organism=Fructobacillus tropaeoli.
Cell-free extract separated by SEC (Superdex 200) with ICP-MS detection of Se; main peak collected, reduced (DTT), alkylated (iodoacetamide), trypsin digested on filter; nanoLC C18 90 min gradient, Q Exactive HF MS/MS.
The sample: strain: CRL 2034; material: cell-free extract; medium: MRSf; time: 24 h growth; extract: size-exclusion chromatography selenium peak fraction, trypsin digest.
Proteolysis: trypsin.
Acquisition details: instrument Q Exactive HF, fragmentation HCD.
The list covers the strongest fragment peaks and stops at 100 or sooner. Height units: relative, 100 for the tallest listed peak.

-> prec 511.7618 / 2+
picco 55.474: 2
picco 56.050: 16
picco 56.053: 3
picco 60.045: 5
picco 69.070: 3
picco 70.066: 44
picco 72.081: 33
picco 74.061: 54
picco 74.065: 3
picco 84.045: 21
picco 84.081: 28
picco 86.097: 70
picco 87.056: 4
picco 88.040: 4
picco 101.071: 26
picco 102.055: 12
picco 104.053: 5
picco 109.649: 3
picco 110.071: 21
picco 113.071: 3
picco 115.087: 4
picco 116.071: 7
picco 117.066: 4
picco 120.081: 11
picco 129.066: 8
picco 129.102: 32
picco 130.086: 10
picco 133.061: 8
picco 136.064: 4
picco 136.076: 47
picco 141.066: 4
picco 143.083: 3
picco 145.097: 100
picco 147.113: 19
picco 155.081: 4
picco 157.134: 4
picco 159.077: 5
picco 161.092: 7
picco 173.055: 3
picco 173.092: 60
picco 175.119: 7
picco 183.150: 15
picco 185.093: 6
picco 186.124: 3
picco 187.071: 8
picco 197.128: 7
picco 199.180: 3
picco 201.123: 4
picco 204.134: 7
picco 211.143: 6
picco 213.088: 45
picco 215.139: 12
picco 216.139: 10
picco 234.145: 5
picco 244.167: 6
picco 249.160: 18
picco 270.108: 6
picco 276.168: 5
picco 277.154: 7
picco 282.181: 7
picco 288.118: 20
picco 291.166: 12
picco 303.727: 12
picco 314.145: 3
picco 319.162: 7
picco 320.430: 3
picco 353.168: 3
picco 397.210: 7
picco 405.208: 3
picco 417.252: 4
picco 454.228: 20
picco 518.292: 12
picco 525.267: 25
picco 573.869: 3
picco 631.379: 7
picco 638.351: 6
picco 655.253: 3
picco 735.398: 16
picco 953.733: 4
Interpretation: TADPIAYGSK
Estimated probability: 0.99
PTMs: none; Molecular formula: C45H71N11O16; Matched intensity: 65%; Taxon: Fructobacillus tropaeoli; Measured neutral mass: 1021.509 Da
Explained peaks:
immonium S 60.045
immonium P 70.066
a1 74.061
immonium K-NH3 84.081
immonium L/I 86.097
immonium D 88.040
y1-H2O 129.102
y1-NH3 130.086
immonium Y 136.076
a2 145.097
y1 147.113
b2-H2O 155.081
internal AD-CO 159.077
b2 173.092
internal PI-CO 183.150
internal DP-CO 185.093
internal AD 187.071
internal PI 211.143
internal DP 213.088
y2 234.145
b3-H2O 270.108
internal PIA 282.181
b3 288.118
y3 291.166
internal ADPI 397.210
y4 454.228
y5 525.267
y6 638.351
y7 735.398